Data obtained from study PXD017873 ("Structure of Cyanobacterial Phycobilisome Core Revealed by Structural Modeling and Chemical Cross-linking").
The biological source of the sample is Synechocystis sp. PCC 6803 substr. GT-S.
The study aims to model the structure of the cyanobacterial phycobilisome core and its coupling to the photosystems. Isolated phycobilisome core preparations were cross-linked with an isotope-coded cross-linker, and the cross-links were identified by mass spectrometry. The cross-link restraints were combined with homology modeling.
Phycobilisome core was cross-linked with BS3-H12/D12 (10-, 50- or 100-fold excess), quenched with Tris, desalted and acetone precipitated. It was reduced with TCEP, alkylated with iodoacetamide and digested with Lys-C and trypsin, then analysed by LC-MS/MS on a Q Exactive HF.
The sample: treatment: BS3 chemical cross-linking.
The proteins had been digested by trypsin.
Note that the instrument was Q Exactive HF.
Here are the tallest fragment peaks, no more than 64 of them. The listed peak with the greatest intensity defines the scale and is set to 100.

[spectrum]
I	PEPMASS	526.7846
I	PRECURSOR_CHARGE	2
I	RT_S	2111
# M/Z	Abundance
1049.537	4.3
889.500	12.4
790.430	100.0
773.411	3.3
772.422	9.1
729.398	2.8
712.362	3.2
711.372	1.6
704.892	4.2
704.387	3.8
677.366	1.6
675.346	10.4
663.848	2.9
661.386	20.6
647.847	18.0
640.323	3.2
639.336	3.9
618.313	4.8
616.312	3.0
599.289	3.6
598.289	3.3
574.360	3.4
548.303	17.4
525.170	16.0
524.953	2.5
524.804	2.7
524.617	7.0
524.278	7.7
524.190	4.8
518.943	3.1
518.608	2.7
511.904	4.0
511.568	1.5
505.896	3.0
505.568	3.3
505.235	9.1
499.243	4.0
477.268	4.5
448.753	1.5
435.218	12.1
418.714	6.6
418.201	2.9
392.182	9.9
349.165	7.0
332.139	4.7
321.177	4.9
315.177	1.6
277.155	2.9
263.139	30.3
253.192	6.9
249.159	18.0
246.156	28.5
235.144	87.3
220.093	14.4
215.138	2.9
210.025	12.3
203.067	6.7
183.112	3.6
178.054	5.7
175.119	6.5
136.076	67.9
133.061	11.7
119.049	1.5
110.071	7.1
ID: YVEIINSSK - 99%
Modified residues: none
Theoretical neutral mass: 1051.5550 Da
Error: -0.3 ppm
Share of listed intensity explained: 55%
Bonds covered: 6 of 8
Protein: ATP synthase subunit alpha (atpA, P27179)
Neutral mass: 1051.555 Da
Order not fixed by the main ion series: S7-K9
Explained peaks: 321.177 = y(3), 435.218 = y(4), 548.303 = y(5), 661.386 = y(6), 790.430 = y(7), 889.500 = y(8), 263.139 = b(2), 392.182 = b(3), 772.422 = y(7)-H2O, 773.411 = y(7)-NH3, 235.144 = a(2), 136.076 = Y immonium